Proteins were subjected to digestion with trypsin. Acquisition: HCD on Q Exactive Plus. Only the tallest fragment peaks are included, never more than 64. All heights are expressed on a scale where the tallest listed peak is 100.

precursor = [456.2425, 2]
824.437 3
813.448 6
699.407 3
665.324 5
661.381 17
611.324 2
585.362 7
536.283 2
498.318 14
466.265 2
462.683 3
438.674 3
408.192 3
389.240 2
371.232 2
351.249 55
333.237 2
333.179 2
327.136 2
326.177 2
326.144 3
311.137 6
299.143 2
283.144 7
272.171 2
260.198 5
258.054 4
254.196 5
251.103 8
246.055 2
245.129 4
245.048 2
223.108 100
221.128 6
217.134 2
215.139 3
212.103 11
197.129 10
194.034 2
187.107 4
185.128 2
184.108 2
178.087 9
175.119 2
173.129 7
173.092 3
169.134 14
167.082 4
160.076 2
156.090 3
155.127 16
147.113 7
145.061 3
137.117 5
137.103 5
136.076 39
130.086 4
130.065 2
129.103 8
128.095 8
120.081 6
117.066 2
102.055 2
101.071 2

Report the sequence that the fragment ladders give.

For precursor m/z 456.2425 and charge 2+: neutral mass 910.470 Da.

y-ion ladder, read starting at the C-terminus, from H2O plus a proton (19.018):
y1 155.127: +136.109 = K(+8.01)
y2 254.196: +99.069 = V
y3 351.249: +97.053 = P
y4 498.318: +147.069 = F
y5 661.381: +163.063 = Y
y6 824.437: +163.056 = Y
What remains between the final y ion and the whole peptide (MH+)? 87.04 = S

The matched sequence, SYYFPVK[+8.0142], has a theoretical mass of 910.468 Da.

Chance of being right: 99%
Marked peaks:
120.081: imm(F)
136.076: imm(Y)
137.117: y1-H2O
155.127: y1
169.134: int PV-CO
197.129: int PV
217.134: int FP-CO
223.108: a2
245.129: int FP
251.103: b2
254.196: y2
283.144: int YF-CO
311.137: int YF
327.136: int YY
333.237: y3-H2O
351.249: y3
408.192: int YFP
498.318: y4
661.381: y5
824.437: y6